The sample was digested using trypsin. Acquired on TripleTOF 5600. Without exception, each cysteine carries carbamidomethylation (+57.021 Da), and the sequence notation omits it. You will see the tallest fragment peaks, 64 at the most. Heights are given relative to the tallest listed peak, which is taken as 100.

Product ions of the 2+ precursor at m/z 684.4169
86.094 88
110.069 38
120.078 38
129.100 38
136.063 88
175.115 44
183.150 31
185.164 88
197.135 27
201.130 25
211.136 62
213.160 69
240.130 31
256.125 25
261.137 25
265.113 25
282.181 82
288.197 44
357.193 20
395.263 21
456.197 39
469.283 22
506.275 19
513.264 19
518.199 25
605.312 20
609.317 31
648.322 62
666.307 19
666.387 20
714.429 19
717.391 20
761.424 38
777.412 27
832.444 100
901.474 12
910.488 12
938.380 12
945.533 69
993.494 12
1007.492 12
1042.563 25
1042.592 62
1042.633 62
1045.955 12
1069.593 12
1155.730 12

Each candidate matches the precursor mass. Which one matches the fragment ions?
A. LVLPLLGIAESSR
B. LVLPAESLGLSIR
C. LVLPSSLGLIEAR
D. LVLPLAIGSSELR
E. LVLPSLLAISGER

D, sequence LVLPLAIGSSELR. How many b and y ions does each candidate match? 5 for A, 4 for B, 4 for C, 7 for D and 4 for E.

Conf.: firm
Annotation:
m/z 86.094: immonium L/I
m/z 175.115: y1
m/z 185.164: a2
m/z 213.160: b2
m/z 282.181: internal-PLA
m/z 395.263: internal-LPLA
m/z 648.322: y6
m/z 761.424: y7
m/z 832.444: y8
m/z 945.533: y9
m/z 1042.592: y10